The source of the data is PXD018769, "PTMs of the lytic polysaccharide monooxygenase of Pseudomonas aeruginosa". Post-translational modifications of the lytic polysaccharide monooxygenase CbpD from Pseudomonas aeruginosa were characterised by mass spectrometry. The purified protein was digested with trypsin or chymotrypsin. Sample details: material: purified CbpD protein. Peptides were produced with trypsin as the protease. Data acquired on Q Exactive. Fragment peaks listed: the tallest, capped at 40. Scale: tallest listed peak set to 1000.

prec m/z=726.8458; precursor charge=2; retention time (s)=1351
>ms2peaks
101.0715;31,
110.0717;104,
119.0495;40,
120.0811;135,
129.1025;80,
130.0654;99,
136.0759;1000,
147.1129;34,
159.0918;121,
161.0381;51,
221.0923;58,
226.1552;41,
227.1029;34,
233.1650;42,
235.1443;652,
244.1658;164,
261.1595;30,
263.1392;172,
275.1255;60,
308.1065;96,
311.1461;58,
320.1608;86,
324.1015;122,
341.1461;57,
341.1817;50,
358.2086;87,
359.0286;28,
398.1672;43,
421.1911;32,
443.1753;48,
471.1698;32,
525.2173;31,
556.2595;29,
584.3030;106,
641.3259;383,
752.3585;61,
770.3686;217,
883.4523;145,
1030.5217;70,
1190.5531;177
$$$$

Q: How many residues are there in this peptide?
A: 13 residues.

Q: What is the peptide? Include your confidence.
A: VYGCFLEGPENPK, 99%

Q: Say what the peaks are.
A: imm(Y) at 136.0759, a2 at 235.1443, y6 at 641.3259, y7 at 770.3686, y11 at 1190.5531, b2 at 263.1392, y2 at 244.1658, y8 at 883.4523, imm(F) at 120.0811, int(YGC) at 324.1015, y5 at 584.3030, int(GCF) at 308.1065, y3 at 358.2086, b3 at 320.1608, y1-H2O at 129.1025, y9 at 1030.5217, y7-H2O at 752.3585, int(YG) at 221.0923, int(PEN) at 341.1461, int(GC) at 161.0381, y3-NH3 at 341.1817, int(GPEN) at 398.1672, int(FL-CO) at 233.1650, y2-H2O at 226.1552, y1 at 147.1129, int(PE) at 227.1029, int(GCFL) at 421.1911, int(YGCF) at 471.1698, int(FL) at 261.1595

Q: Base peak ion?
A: The identity of the m/z 136.0759 peak is imm(Y): the immonium ion of tyrosine.

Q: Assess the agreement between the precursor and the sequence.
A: A theoretical m/z of 726.8450 puts the error at +1.1 ppm.